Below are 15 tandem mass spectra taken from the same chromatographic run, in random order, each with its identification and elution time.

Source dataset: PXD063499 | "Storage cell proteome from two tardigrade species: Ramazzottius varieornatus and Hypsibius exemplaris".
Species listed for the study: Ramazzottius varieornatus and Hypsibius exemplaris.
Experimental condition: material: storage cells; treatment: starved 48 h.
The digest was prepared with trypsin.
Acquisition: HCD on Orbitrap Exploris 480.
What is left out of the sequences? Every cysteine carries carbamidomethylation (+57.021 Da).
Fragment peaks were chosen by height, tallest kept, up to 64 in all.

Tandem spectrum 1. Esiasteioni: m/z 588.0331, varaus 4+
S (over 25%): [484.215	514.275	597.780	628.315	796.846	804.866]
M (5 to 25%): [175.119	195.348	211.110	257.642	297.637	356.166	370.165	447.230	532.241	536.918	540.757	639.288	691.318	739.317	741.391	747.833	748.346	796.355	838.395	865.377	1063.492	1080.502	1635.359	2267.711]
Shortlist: {"TDRDNHVEINWNNINPNQR": "firm"}
Identified fragments:
175.12	y_1
257.64	y_4^2+
370.17	b_6^2+
484.22	b_8^2+
514.28	y_4
532.24	b_9-NH3^2+
536.92	b_13^3+
540.76	b_9^2+
597.78	b_10^2+
628.32	y_5
739.32	b_6
741.39	y_6
747.83	b_12^2+
796.36	b_13-NH3^2+
804.87	b_13^2+
838.40	b_7
1063.49	b_9-NH3
1080.50	b_9
Elution time: 63.3 minutes

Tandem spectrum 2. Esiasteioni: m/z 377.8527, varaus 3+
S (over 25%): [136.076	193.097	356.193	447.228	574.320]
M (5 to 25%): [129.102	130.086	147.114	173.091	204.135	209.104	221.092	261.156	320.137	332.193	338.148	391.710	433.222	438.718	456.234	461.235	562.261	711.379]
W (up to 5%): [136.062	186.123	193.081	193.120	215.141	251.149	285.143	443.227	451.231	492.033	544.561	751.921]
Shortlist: {"GYEAHLEAGGK": "firm"}
Identified fragments:
129.10	y_1-H2O
130.09	y_1-NH3
136.08	immonium Y
147.11	y_1
186.12	y_2-H2O
193.10	a_2
204.14	y_2
209.10	int AH
221.09	b_2
251.15	int HL
261.16	y_3
320.14	int EAH-H2O
332.19	y_4
338.15	int EAH
356.19	y_7^2+
391.71	y_8^2+
443.23	y_5-H2O
447.23	y_9-H2O^2+
451.23	int EAHL
456.23	y_9^2+
461.24	y_5
574.32	y_6
711.38	y_7
Elution time: 29.7 minutes

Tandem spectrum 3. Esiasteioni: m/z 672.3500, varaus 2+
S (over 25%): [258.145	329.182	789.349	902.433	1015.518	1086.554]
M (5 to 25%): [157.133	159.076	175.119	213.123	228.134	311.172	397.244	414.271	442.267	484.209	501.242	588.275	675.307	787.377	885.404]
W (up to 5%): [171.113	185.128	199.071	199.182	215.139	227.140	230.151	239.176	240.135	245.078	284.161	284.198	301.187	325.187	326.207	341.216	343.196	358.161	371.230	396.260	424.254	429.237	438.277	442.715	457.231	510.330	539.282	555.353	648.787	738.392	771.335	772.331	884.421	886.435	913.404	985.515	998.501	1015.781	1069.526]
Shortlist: {"TGVAIINSSPNDR": "firm"}
Identified fragments:
157.13	int AI-CO
159.08	b_2
171.11	int VA
175.12	y_1
185.13	int AI
228.13	int IN
230.15	a_3
240.14	b_3-H2O
258.15	b_3
284.20	int VAI
301.19	a_4
311.17	b_4-H2O
329.18	b_4
341.22	int IIN
414.27	a_5
424.25	b_5-H2O
442.27	b_5
442.72	y_8-H2O^2+
501.24	y_4
555.35	b_6
588.28	y_5
675.31	y_6
771.34	y_7-H2O
789.35	y_7
884.42	y_8-H2O
885.40	y_8-NH3
902.43	y_8
998.50	y_9-NH3
1015.52	y_9
1069.53	y_10-NH3
1086.55	y_10
Elution time: 49.7 minutes

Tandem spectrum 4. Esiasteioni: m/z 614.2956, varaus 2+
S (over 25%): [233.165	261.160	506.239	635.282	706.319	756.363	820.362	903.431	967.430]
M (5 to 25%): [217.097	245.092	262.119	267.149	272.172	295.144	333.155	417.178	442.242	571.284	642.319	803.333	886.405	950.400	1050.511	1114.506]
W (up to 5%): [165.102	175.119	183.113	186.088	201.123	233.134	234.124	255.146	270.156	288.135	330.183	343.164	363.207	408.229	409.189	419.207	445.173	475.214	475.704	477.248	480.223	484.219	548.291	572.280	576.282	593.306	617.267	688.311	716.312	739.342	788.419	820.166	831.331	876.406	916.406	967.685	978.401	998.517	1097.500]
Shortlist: {"LFFNAESM[+15.9949]PR": "firm"}
Identified fragments:
175.12	y_1
186.09	int NA
233.17	a_2
234.12	int FN-CO
255.15	y_2-NH3
261.16	b_2
262.12	int FN
267.15	int FF-CO
272.17	y_2
295.14	int FF
333.16	int FNA
408.23	b_3
409.19	int FFN
419.21	y_3
442.24	y_4-CH4SO
475.21	y_8-H2O^2+
475.70	y_8-NH3^2+
480.22	int FFNA
484.22	y_8^2+
506.24	y_4
571.28	y_5-CH4SO
576.28	b_5-NH3
593.31	b_5
617.27	y_5-H2O
635.28	y_5
642.32	y_6-CH4SO
688.31	y_6-H2O
706.32	y_6
756.36	y_7-CH4SO
803.33	y_7-NH3
820.36	y_7
903.43	y_8-CH4SO
950.40	y_8-NH3
967.43	y_8
1114.51	y_9
Elution time: 67.9 minutes

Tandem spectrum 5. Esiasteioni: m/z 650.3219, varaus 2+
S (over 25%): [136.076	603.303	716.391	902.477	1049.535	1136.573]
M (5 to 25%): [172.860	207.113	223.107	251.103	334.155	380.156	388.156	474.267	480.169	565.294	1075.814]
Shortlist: {"YSFWLEAVER": "firm"}
Identified fragments:
136.08	immonium Y
223.11	a_2
251.10	b_2
334.16	int FW
380.16	b_3-H2O
474.27	y_4
603.30	y_5
716.39	y_6
902.48	y_7
1049.54	y_8
1136.57	y_9
Elution time: 103.4 minutes

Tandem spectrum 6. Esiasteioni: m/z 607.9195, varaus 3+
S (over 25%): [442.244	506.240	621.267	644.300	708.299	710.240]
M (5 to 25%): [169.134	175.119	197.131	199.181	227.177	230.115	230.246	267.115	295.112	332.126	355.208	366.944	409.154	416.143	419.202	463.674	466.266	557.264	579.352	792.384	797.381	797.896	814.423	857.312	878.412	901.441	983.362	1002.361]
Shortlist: {"M[+15.9949]FNDADFSGISDSPM[+15.9949]R": "firm"}
Identified fragments:
175.12	y_1
267.12	a_2
295.11	b_2
332.13	int SPM[+15.9949]
355.21	y_3-CH4SO
409.15	b_3
416.14	int NDAD
442.24	y_4-CH4SO
506.24	y_4
557.26	y_5-CH4SO
621.27	y_5
644.30	y_6-CH4SO
708.30	y_6
710.24	b_6
857.31	b_7
878.41	y_8
901.44	y_9-CH4SO
983.36	b_9-H2O
Elution time: 74.6 minutes

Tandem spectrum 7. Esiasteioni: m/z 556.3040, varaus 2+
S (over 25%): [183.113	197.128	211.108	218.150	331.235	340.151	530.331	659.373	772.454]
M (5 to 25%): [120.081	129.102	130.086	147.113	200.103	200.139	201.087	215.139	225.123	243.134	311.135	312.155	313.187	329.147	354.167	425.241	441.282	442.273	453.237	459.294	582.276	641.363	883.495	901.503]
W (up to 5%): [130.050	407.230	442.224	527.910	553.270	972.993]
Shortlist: {"[-17.0265]-QVELEAQLAK": "firm"}
Identified fragments:
129.10	y_1-H2O
130.09	y_1-NH3
147.11	y_1
183.11	a_2
200.10	int AQ
200.14	y_2-H2O
201.09	int EA
211.11	b_2
215.14	int EL-CO
218.15	y_2
225.12	int EL-H2O
243.13	int EL
311.14	int EAQ-H2O
312.16	a_3
313.19	int AQL
329.15	int EAQ
331.24	y_3
340.15	b_3
425.24	a_4
441.28	y_4-H2O
453.24	b_4
459.29	y_4
530.33	y_5
582.28	b_5
641.36	y_6-H2O
659.37	y_6
772.45	y_7
883.50	y_8-H2O
901.50	y_8
Elution time: 87.0 minutes

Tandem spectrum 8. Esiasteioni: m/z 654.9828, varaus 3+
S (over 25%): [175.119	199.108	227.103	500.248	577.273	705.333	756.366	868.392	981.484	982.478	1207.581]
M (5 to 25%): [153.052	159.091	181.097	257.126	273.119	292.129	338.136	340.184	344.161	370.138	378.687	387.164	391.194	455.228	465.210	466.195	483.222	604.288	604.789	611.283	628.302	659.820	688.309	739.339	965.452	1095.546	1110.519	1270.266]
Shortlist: {"SGQNLQQPEIYQWTDR": "firm"}
Identified fragments:
159.09	immonium W
175.12	y_1
199.11	int PE-CO
227.10	int PE
257.13	int QQ
273.12	b_3
292.13	int YQ
344.16	y_5-H2O^2+
370.14	b_4-NH3
387.16	b_4
391.19	y_3
483.22	b_5-NH3
500.25	b_5
577.27	y_4
604.29	y_9^2+
604.79	y_9^2+ 13C
611.28	b_6-NH3
628.30	b_6
659.82	y_10-NH3^2+
688.31	y_5-NH3
705.33	y_5
739.34	b_7-NH3
756.37	b_7
868.39	y_6
981.48	y_7
982.48	b_9
1095.55	b_10
1110.52	y_8
1207.58	y_9
Elution time: 82.1 minutes

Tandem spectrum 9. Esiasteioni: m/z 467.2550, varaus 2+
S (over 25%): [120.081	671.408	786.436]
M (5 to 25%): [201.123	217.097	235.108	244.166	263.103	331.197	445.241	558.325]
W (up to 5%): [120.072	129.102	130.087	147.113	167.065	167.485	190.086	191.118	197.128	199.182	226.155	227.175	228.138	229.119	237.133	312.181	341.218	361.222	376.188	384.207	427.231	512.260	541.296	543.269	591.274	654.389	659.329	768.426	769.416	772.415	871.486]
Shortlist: {"FDLLNSPK": "firm"}
Identified fragments:
120.08	immonium F
129.10	y_1-H2O
130.09	y_1-NH3
147.11	y_1
199.18	int LL-CO
201.12	int DL-CO
226.16	y_2-H2O
227.18	int LL
229.12	int DL
235.11	a_2
244.17	y_2
263.10	b_2
331.20	y_3
341.22	int LLN
376.19	b_3
427.23	y_4-H2O
445.24	y_4
541.30	y_5-NH3
558.33	y_5
654.39	y_6-NH3
671.41	y_6
768.43	y_7-H2O
769.42	y_7-NH3
786.44	y_7
Elution time: 68.7 minutes

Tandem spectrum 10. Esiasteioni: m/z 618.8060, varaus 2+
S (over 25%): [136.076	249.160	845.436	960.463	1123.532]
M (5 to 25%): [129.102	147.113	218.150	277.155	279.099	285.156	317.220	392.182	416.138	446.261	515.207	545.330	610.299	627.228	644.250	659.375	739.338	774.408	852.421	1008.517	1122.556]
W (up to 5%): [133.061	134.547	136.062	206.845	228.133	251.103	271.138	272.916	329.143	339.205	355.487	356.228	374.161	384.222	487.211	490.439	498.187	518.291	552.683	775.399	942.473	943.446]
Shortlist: {"LYDADNVEVAK": "good"}
Identified fragments:
129.10	y_1-H2O
136.08	immonium Y
147.11	y_1
218.15	y_2
249.16	a_2
251.10	int YD-CO
277.16	b_2
279.10	int YD
317.22	y_3
392.18	b_3
446.26	y_4
545.33	y_5
610.30	parent-NH3^2+
659.38	y_6
774.41	y_7
845.44	y_8
943.45	y_9-NH3
960.46	y_9
1123.53	y_10
Elution time: 51.7 minutes

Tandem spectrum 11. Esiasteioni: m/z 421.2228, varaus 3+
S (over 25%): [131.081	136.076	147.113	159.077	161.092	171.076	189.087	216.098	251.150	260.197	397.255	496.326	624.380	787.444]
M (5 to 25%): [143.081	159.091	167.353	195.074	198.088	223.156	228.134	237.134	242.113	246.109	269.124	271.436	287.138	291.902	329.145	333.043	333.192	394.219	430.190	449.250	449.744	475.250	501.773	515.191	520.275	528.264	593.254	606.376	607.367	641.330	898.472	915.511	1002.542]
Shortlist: {"TSASQYQVHLK": "firm"}
Identified fragments:
131.08	int SA-CO
136.08	immonium Y
147.11	y_1
159.08	int SA
161.09	a_2
171.08	b_2-H2O
189.09	b_2
198.09	int SQ-H2O
216.10	int SQ
223.16	int HL-CO
228.13	int QV
237.13	int VH
242.11	b_3-H2O
246.11	int SAS
251.15	int HL
260.20	y_2
269.12	int ASQ-H2O
287.14	int ASQ
329.15	b_4-H2O
397.26	y_3
449.74	y_7-NH3^2+
496.33	y_4
501.77	y_8^2+
607.37	y_5-NH3
624.38	y_5
787.44	y_6
898.47	y_7-NH3
915.51	y_7
1002.54	y_8
Elution time: 36.5 minutes

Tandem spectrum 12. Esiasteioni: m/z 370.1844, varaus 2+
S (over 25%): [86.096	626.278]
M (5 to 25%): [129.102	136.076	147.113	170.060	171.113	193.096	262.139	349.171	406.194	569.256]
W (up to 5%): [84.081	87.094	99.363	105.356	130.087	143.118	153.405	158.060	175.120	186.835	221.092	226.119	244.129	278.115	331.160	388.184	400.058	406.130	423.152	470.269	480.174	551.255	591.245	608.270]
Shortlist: {"IGYGSDK": "firm"}
Identified fragments:
84.08	immonium K-NH3
86.10	immonium L/I
129.10	y_1-H2O
130.09	y_1-NH3
136.08	immonium Y
143.12	a_2
147.11	y_1
171.11	b_2
193.10	int GY-CO
221.09	int GY
244.13	y_2-H2O
262.14	y_2
278.12	int GYG
331.16	y_3-H2O
349.17	y_3
388.18	y_4-H2O
406.19	y_4
423.15	int YGSD
569.26	y_5
608.27	y_6-H2O
626.28	y_6
Elution time: 22.3 minutes

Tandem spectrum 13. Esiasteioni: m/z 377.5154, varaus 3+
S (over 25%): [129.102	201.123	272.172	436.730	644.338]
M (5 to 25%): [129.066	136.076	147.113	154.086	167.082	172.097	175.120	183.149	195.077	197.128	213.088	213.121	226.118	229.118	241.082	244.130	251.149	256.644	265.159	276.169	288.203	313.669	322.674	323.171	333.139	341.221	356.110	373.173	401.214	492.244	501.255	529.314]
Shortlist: {"EEDIDKEPR": "firm"}
Identified fragments:
175.12	y_1
201.12	int DI-CO
229.12	int DI
241.08	b_2-H2O
244.13	int DK
256.64	y_4-NH3^2+
265.16	y_4^2+
272.17	y_2
313.67	y_5-H2O^2+
322.67	y_5^2+
356.11	b_3-H2O
373.17	int DKE
401.21	y_3
436.73	y_7^2+
492.24	y_8-H2O^2+
501.26	y_8^2+
529.31	y_4
644.34	y_5
Elution time: 21.5 minutes

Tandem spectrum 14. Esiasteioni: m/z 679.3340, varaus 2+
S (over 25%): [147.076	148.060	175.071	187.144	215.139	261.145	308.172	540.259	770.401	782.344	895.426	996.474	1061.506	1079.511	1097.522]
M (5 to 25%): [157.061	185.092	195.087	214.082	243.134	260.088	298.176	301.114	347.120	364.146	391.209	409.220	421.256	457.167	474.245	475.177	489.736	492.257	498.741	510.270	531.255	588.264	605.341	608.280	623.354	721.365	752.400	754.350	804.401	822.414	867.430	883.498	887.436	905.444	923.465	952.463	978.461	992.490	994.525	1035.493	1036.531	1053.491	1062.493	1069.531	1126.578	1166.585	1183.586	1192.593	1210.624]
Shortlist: {"SSGDQIGHITTLE": "firm"}
Identified fragments:
147.08	a_2
148.06	y_1
157.06	b_2-H2O
175.07	b_2
187.14	int IT-CO
195.09	int GH
214.08	b_3-H2O
215.14	int IT
243.13	y_2-H2O
260.09	int SGD
261.15	y_2
301.11	int GDQ
308.17	int IGH
347.12	b_4
409.22	int GHIT
421.26	int IGHI
457.17	b_5-H2O
475.18	b_5
489.74	b_10-H2O^2+
498.74	b_10^2+
540.26	b_11-H2O^2+
588.26	b_6
752.40	y_7-H2O
754.35	a_8
770.40	y_7
782.34	b_8
867.43	a_9
895.43	b_9
978.46	b_10-H2O
994.53	y_9-NH3
996.47	b_10
1069.53	a_11
1079.51	b_11-H2O
1097.52	b_11
1126.58	y_10
1183.59	y_11
1192.59	b_12-H2O
Elution time: 65.2 minutes

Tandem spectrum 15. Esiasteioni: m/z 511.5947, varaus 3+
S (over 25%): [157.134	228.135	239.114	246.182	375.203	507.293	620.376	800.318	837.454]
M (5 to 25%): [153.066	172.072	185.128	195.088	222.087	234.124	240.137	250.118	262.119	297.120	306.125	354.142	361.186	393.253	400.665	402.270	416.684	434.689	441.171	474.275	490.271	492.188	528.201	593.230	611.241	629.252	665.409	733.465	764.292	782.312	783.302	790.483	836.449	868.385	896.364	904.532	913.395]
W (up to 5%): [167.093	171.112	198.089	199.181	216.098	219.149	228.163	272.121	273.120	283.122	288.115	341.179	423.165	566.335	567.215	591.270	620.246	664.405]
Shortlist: {"THDSSTNGLINFVK": "firm"}
Identified fragments:
171.11	int GL
172.07	int NG
198.09	int TN-H2O
216.10	int TN
228.14	int IN
234.12	int NF-CO
239.11	b_2
246.18	y_2
262.12	int NF
273.12	int TNG
306.13	b_6-H2O^2+
354.14	b_3
361.19	int NFV
375.20	int INF
393.25	y_3
400.67	b_8^2+
423.17	b_4-H2O
441.17	b_4
474.28	int INFV
490.27	y_4-NH3
507.29	y_4
528.20	b_5
611.24	b_6-H2O
620.38	y_5
629.25	b_6
733.47	y_6
782.31	b_8-H2O
783.30	b_8-NH3
790.48	y_7
800.32	b_8
896.36	b_9-NH3
904.53	y_8
913.40	b_9
Elution time: 64.8 minutes